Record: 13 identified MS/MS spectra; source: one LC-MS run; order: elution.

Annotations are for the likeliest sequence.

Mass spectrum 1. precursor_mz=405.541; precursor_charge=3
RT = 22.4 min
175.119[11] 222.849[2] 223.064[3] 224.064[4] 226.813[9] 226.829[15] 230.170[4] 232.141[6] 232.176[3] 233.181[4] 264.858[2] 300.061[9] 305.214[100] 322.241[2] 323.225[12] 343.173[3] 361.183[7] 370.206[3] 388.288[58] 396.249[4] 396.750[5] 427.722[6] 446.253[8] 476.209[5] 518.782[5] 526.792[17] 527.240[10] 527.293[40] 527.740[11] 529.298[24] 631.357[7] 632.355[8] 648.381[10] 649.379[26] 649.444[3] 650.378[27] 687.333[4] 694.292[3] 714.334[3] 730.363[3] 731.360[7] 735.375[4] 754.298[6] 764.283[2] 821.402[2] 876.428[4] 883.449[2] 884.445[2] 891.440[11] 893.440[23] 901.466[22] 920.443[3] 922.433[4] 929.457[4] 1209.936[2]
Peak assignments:
175.119  y1
232.141  y2
361.183  y3
476.209  y4
754.298  y6
370.206  b3^2
427.722  b4^2
343.173  y3-H2O
305.214  intact tag
Leading candidate: [TMTpro]-RYDDEGR (confidence 90%)
Chemical formula: C44[13C]7H80N14[15N]2O18
Explained intensity: 25%
Stretches of unproven order: Y2-D3

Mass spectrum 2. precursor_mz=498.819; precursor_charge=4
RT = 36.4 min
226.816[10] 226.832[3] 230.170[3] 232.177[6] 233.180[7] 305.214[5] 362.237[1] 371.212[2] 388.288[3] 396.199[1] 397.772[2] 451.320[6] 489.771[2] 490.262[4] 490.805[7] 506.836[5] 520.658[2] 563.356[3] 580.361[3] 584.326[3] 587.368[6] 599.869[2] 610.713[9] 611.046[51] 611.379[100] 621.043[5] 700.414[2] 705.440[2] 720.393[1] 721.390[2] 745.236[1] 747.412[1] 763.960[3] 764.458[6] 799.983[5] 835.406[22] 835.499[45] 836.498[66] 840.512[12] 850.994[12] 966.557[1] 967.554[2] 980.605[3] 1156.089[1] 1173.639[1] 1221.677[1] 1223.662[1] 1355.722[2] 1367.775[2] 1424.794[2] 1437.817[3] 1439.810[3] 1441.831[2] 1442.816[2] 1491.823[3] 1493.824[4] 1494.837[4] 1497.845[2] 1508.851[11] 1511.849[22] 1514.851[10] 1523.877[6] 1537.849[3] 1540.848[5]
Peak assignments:
451.320  y1
580.361  y2
506.836  y3^2
599.869  y5^2
362.237  b1
397.772  b2^2
980.605  b4
490.805  b4^2
305.214  intact tag
Leading candidate: [TMTpro]-GK[TMTpro]ADK[TMTpro]EK[TMTpro] (confidence 90%)
Chemical formula: C64[13C]28H158N14[15N]8O24
Explained intensity: 6%
Stretches of unproven order: A3-D4

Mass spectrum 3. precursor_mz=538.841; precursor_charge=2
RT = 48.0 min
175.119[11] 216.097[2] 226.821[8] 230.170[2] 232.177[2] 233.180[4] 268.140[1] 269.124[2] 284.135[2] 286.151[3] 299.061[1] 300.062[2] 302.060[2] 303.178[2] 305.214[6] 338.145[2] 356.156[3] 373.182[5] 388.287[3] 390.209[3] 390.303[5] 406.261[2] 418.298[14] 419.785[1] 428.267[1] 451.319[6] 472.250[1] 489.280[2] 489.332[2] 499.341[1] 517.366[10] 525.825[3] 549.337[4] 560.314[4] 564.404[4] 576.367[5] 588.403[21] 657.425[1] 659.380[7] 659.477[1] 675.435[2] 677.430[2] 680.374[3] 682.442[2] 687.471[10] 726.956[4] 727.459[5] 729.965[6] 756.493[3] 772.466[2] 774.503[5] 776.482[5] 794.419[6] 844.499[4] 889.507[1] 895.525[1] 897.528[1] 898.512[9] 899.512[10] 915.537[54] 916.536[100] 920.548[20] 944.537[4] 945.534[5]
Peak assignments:
175.119  y1
303.178  y2
390.209  y3
489.280  y4
560.314  y5
659.380  y6
418.298  b1
517.366  b2
588.403  b3
687.471  b4
774.503  b5
286.151  y2-NH3
373.182  y3-NH3
472.250  y4-NH3
756.493  b5-H2O
390.303  a1
659.477  a4
305.214  intact tag
Leading candidate: [TMTpro]-LVAVSQR (confidence 99%)
Chemical formula: C41[13C]7H86N12[15N]2O13
Explained intensity: 27%
Stretches of unproven order: none

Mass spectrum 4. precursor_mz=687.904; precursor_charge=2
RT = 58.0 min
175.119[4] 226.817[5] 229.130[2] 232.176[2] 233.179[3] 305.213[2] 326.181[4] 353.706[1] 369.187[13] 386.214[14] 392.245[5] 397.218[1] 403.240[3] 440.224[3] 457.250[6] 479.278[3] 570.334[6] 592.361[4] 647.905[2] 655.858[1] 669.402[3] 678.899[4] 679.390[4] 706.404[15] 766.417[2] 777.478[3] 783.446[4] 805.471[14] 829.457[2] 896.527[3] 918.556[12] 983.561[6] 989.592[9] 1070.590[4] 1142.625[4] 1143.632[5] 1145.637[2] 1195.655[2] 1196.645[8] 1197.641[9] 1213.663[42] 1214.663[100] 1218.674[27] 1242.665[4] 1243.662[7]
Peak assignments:
175.119  y1
386.214  y4
457.250  y5
229.130  y5^2
570.334  y6
669.402  y7
783.446  y8
896.527  y9
983.561  y10
392.245  b1
479.278  b2
592.361  b3
706.404  b4
805.471  b5
918.556  b6
989.592  b7
369.187  y4-NH3
440.224  y5-NH3
766.417  y8-NH3
777.478  a5
678.899  prec-H2O^2
679.390  prec-NH3^2
305.213  intact tag
Leading candidate: [TMTpro]-SSLNVLAPGGR (confidence 99%)
Chemical formula: C53[13C]7H104N16[15N]2O18
Explained intensity: 37%
Stretches of unproven order: P8-G10

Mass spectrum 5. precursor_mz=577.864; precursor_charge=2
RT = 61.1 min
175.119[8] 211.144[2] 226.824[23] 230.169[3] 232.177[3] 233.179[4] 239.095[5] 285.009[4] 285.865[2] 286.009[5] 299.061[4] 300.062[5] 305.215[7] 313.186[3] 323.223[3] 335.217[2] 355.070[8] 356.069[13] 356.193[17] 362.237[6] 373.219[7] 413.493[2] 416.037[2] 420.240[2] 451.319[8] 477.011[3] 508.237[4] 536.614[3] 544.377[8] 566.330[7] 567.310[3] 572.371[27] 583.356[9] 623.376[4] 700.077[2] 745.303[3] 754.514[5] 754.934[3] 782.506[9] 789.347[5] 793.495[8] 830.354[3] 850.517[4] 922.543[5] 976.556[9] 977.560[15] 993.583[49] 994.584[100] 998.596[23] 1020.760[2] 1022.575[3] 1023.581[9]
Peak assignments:
175.119  y1
373.219  y3
583.356  y5
793.495  y7
362.237  b1
572.371  b3
782.506  b5
356.193  y3-NH3
566.330  y5-NH3
544.377  a3
754.514  a5
305.215  intact tag
Leading candidate: [TMTpro]-GPIPLPTR (confidence 90%)
Chemical formula: C47[13C]7H92N12[15N]2O13
Explained intensity: 25%
Source protein: Small ribosomal subunit protein uS10 (rpsJ, Q6MJ14)
Taxon: Bdellovibrio bacteriovorus
Stretches of unproven order: P2-I3, P4-L5, P6-T7

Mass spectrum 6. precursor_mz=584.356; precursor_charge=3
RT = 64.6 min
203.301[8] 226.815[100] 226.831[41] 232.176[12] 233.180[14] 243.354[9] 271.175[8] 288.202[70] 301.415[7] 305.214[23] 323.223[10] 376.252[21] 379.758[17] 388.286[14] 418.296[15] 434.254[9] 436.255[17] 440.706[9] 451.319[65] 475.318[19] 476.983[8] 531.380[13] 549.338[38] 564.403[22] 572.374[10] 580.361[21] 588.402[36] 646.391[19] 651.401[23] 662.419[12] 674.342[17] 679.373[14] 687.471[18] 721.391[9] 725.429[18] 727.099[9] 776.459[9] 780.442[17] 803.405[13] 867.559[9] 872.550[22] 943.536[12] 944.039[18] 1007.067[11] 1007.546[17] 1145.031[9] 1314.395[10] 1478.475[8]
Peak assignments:
451.319  y1
580.361  y2
651.401  y3
780.442  y4
376.252  b1
475.318  b2
588.402  b3
687.471  b4
872.550  b7
305.214  intact tag
Leading candidate: [TMTpro]-AVLVAGGVEAEK[TMTpro] (confidence 99%)
Chemical formula: C66[13C]14H137N15[15N]4O23
Explained intensity: 29%
Stretches of unproven order: A5-G7

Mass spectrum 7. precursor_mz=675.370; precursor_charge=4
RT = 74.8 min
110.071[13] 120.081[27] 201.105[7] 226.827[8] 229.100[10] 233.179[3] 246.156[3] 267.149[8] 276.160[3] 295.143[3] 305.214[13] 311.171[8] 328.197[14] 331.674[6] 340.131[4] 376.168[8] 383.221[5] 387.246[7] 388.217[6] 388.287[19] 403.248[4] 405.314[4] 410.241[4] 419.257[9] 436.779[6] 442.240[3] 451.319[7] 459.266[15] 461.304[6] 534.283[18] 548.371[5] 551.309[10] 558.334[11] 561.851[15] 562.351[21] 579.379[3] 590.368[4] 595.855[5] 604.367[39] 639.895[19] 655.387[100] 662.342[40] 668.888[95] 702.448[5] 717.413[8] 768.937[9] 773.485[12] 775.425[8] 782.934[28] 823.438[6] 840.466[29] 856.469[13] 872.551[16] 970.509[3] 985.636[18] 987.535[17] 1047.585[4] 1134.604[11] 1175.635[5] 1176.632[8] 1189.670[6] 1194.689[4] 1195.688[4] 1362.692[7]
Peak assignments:
246.156  y2
459.266  y4
558.334  y5
655.387  y6
328.197  y6^2
840.466  y8
987.535  y9
1134.604  y10
1362.692  y12
419.257  b1
534.283  b2
662.342  b3
775.425  b4
604.367  b5^2
668.888  b6^2
717.413  b7^2
782.934  b8^2
856.469  b9^2
442.240  y4-NH3
823.438  y8-NH3
970.509  y9-NH3
595.855  b5-NH3^2
201.105  int(PM-CO)
229.100  int(PM)
267.149  int(FF-CO)
295.143  int(FF)
311.171  int(PVN)
376.168  int(PMF)
410.241  int(PVNV)
562.351  int(K[TMTpro]E)
120.081  F immonium
305.214  intact tag
Leading candidate: [TMTpro]-NDQLK[TMTpro]EPMFFGQPVNVAR (confidence 99%)
Chemical formula: C109[13C]14H194N28[15N]4O33S
Explained intensity: 70%
Stretches of unproven order: G11-Q12, N15-V16, A17-R18

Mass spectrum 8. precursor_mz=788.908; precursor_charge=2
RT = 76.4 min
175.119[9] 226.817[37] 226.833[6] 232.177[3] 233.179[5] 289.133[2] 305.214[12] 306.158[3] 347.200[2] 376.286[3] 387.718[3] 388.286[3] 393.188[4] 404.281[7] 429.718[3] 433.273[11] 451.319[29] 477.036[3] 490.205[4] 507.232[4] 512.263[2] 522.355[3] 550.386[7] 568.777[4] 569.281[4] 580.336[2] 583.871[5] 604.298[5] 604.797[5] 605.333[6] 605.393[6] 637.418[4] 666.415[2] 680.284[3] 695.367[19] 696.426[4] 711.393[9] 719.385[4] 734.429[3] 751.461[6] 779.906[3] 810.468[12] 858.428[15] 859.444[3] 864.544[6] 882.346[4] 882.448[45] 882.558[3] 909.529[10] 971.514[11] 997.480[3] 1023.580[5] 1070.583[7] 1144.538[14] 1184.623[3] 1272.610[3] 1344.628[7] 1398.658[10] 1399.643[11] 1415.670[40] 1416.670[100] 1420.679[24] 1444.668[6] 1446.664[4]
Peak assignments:
175.119  y1
306.158  y2
393.188  y3
507.232  y4
719.385  y6
882.448  y7
997.480  y8
1144.538  y9
433.273  b1
580.336  b2
695.367  b3
858.428  b4
971.514  b5
1070.583  b6
1184.623  b7
289.133  y2-NH3
490.205  y4-NH3
779.906  prec-H2O^2
305.214  intact tag
Leading candidate: [TMTpro]-QFDYLVNSMR (confidence 99%)
Chemical formula: C64[13C]7H110N16[15N]2O20S
Explained intensity: 29%
Stretches of unproven order: none

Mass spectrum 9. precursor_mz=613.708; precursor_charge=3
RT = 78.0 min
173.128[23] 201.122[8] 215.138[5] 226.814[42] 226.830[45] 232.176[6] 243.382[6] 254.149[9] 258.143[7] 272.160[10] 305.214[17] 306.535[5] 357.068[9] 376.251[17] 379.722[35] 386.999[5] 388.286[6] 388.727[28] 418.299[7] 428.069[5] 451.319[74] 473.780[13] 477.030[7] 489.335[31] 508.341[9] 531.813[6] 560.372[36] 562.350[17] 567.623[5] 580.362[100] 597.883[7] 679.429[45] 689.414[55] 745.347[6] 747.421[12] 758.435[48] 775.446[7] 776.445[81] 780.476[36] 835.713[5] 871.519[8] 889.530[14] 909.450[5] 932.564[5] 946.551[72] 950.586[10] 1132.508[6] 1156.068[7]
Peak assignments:
451.319  y1
580.362  y2
679.429  y3
780.476  y4
950.586  y6
376.251  b1
489.335  b2
560.372  b3
689.414  b4
776.445  b5
889.530  b6
946.551  b7
562.350  y2-H2O
932.564  y6-H2O
758.435  b5-H2O
871.519  b6-H2O
173.128  int(SI-CO)
201.122  int(SI)
215.138  int(IT)
254.149  int(GIT-H2O)
258.143  int(SIG)
272.160  int(GIT)
305.214  intact tag
Leading candidate: [TMTpro]-ALAESIGITVEK[TMTpro] (confidence 99%)
Chemical formula: C70[13C]14H145N15[15N]4O25
Explained intensity: 71%
Stretches of unproven order: none

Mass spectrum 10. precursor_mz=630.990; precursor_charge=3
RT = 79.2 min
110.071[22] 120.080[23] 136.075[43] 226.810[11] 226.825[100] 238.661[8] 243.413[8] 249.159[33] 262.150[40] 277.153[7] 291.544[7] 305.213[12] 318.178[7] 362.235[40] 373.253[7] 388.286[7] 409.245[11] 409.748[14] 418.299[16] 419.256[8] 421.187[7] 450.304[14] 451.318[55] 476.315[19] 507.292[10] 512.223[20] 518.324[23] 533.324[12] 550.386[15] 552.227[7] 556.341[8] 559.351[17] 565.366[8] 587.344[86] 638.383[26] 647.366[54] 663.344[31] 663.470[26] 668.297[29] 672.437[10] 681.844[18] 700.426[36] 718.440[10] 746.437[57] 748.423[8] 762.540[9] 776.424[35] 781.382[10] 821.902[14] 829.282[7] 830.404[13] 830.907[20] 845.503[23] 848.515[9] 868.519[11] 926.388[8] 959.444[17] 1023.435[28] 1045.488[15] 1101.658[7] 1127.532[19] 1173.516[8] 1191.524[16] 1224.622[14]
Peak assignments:
421.187  y3
552.227  y4
926.388  y7
1023.435  y8
512.223  y8^2
1191.524  y10
362.235  b1
587.344  b3
700.426  b4
868.519  b6
959.444  y8-CH4SO
1127.532  y10-CH4SO
1173.516  y10-H2O
559.351  a3
672.437  a4
507.292  int(PQLPA)
305.213  intact tag
Leading candidate: [TMTpro]-GPQLPAPNM[Oxidation]LMMDR (confidence 90%); else [TMTpro]-GPQLPAPNMLM[Oxidation]MDR (confidence 10%)
Same sequence; the site is what is uncertain.
Chemical formula: C74[13C]7H136N20[15N]2O23S3
Explained intensity: 27%
Stretches of unproven order: P2-Q3, P5-A6, N8-L10, M12-R14

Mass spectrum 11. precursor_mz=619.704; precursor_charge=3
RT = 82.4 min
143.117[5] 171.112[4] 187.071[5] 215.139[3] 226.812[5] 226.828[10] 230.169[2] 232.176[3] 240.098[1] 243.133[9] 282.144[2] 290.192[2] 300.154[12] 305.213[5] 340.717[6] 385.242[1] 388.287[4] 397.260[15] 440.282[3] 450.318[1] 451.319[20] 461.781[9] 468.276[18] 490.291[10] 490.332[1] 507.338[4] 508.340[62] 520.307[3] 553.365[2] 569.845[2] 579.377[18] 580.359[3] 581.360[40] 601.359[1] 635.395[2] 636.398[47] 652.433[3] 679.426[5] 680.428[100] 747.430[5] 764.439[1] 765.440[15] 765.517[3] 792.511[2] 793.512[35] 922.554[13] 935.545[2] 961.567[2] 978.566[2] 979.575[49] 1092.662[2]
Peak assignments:
451.319  y1
508.340  y2
579.377  y3
290.192  y3^2
636.398  y4
765.440  y5
935.545  y7
468.276  b1
581.360  b2
680.428  b3
793.512  b4
922.554  b5
979.575  b6
1092.662  b7
490.332  y2-H2O
747.430  y5-H2O
961.567  b6-H2O
440.282  a1
553.365  a2
652.433  a3
765.517  a4
143.117  int(GL-CO)
171.112  int(GL)
187.071  int(EG)
215.139  int(IE-CO)
243.133  int(IE)
282.144  int(IEG-H2O)
300.154  int(IEG)
305.213  intact tag
Leading candidate: [TMTpro]-YIVIEGLEGAGK[TMTpro] (confidence 99%)
Chemical formula: C73[13C]14H143N15[15N]4O24
Explained intensity: 84%
Stretches of unproven order: none

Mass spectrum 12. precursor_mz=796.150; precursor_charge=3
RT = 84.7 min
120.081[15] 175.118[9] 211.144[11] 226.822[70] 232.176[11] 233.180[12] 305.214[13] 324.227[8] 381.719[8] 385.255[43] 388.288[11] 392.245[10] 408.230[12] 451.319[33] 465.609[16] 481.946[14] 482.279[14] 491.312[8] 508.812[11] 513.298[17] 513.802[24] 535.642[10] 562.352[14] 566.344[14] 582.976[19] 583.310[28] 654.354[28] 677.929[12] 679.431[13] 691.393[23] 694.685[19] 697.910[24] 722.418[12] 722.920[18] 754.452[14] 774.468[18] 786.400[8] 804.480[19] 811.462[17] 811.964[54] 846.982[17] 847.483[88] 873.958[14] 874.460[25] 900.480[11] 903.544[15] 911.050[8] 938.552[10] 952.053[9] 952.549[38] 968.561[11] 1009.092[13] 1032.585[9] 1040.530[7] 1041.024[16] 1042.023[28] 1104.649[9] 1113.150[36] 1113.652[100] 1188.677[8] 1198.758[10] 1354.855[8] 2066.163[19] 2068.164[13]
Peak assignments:
451.319  y1
566.344  y2
679.431  y3
1198.758  y5
1354.855  y7
677.929  y7^2
392.245  b1
491.312  b2
562.352  b3
691.393  b4
804.480  b5
903.544  b6
1032.585  b7
1188.677  b9
911.050  b12^2
968.561  b13^2
305.214  intact tag
Leading candidate: [TMTpro]-SVAELVEGVSK[TMTpro]LDK[TMTpro] (confidence 99%)
Chemical formula: C88[13C]21H187N19[15N]6O32
Explained intensity: 18%
Stretches of unproven order: G8-V9, S10-K11

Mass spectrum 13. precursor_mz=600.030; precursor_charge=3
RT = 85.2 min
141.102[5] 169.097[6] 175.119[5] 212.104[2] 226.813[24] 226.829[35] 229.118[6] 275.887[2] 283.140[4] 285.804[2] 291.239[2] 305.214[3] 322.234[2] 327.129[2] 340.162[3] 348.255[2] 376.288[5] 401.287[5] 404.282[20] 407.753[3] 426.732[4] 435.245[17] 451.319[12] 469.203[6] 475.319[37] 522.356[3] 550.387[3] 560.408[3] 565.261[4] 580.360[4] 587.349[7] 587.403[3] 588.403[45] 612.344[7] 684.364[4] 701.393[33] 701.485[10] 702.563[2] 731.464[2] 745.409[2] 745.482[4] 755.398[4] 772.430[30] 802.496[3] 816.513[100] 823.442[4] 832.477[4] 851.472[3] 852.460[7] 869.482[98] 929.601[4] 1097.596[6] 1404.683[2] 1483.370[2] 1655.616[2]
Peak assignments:
175.119  y1
401.287  y3
587.349  y5
701.393  y6
772.430  y7
869.482  y8
435.245  y8^2
1097.596  y10
404.282  b1
475.319  b2
588.403  b3
701.485  b4
816.513  b5
929.601  b6
684.364  y6-NH3
755.398  y7-NH3
851.472  y8-H2O
852.460  y8-NH3
426.732  y8-NH3^2
376.288  a1
560.408  a3
141.102  int(PA-CO)
169.097  int(PA)
229.118  int(LD)
283.140  int(PAN)
340.162  int(PANG)
469.203  int(PANGE)
305.214  intact tag
Leading candidate: [TMTpro]-VALLDIPANGEIIR (confidence 99%)
Chemical formula: C75[13C]7H141N19[15N]2O23
Explained intensity: 77%
Stretches of unproven order: G10-E11

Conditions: The digestion used trypsin. Which instrument? Orbitrap Fusion Lumos.